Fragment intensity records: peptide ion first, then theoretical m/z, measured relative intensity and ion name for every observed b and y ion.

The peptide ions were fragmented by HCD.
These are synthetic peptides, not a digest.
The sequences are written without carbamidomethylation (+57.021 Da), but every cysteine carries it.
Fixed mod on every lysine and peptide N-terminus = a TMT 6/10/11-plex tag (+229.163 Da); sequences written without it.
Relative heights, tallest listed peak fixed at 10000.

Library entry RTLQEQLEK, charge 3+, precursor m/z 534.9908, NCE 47
Ion at 193.639, int. 1801 "b1++"
Ion at 244.163, int. 2300 "b2++"
Ion at 300.705, int. 1200 "b3++"
Ion at 364.734, int. 3301 "b4++"
Ion at 373.734, int. 200 "y4++"
Ion at 376.276, int. 10000 "y1"
Ion at 386.271, int. 1300 "b1"
Ion at 429.256, int. 4800 "b5++"
Ion at 487.319, int. 2400 "b2"
Ion at 493.285, int. 3501 "b6++"
Ion at 505.318, int. 7100 "y2"
Ion at 549.827, int. 400 "b7++"
Ion at 600.403, int. 2000 "b3"
Ion at 614.348, int. 300 "b8++"
Ion at 618.402, int. 3000 "y3"
Ion at 728.462, int. 1100 "b4"
Ion at 746.461, int. 600 "y4"
Ion at 857.504, int. 1899 "b5"
Ion at 875.504, int. 600 "y5"
Ion at 985.563, int. 800 "b6"
Ion at 1003.562, int. 100 "y6"
Ion at 1098.647, int. 100 "b7"
Ion at 1227.689, int. 100 "b8"

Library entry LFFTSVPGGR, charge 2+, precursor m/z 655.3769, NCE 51
Ion at 175.119, int. 5400 "y1"
Ion at 232.140, int. 900 "y2"
Ion at 289.162, int. 400 "y3"
Ion at 343.254, int. 10000 "b1"
Ion at 386.215, int. 7300 "y4"
Ion at 485.283, int. 900 "y5"
Ion at 490.323, int. 7700 "b2"
Ion at 572.315, int. 1000 "y6"
Ion at 637.391, int. 4099 "b3"
Ion at 673.363, int. 600 "y7"
Ion at 738.439, int. 2000 "b4"
Ion at 820.431, int. 400 "y8"
Ion at 825.471, int. 400 "b5"
Ion at 967.500, int. 200 "y9"

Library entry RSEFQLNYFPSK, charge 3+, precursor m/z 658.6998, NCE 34
Ion at 280.684, int. 2100 "y3++"
Ion at 301.677, int. 200 "b3++"
Ion at 354.218, int. 400 "y4++"
Ion at 375.211, int. 100 "b4++"
Ion at 376.276, int. 1400 "y1"
Ion at 439.240, int. 1700 "b5++"
Ion at 463.308, int. 1600 "y2"
Ion at 473.303, int. 200 "b2"
Ion at 495.782, int. 1200 "b6++"
Ion at 552.804, int. 7598 "b7++"
Ion at 560.361, int. 10000 "y3"
Ion at 602.346, int. 100 "b3"
Ion at 634.335, int. 4299 "b8++"
Ion at 707.429, int. 1801 "y4"
Ion at 707.869, int. 1600 "b9++"
Ion at 749.414, int. 200 "b4"
Ion at 870.492, int. 500 "y5"
Ion at 877.473, int. 400 "b5"
Ion at 984.535, int. 300 "y6"
Ion at 990.557, int. 300 "b6"
Ion at 1104.600, int. 800 "b7"
Ion at 1267.663, int. 400 "b8"
Ion at 1414.732, int. 200 "b9"

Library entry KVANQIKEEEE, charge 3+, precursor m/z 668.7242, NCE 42
Ion at 148.060, int. 1400 "y1"
Ion at 277.103, int. 200 "y2"
Ion at 294.218, int. 8301 "b1++"
Ion at 343.752, int. 5801 "b2++"
Ion at 379.270, int. 5200 "b3++"
Ion at 436.292, int. 6699 "b4++"
Ion at 500.321, int. 10000 "b5++"
Ion at 556.863, int. 2500 "b6++"
Ion at 587.428, int. 3301 "b1"
Ion at 686.497, int. 1000 "b2"
Ion at 735.492, int. 200 "b7++"
Ion at 757.534, int. 900 "b3"
Ion at 800.013, int. 100 "b8++"
Ion at 871.577, int. 2200 "b4"
Ion at 892.446, int. 2600 "y5"
Ion at 999.635, int. 2100 "b5"
Ion at 1005.530, int. 1000 "y6"
Ion at 1112.719, int. 800 "b6"
Ion at 1133.589, int. 300 "y7"
Ion at 1247.632, int. 400 "y8"
Ion at 1318.669, int. 300 "y9"
Ion at 1417.737, int. 300 "y10"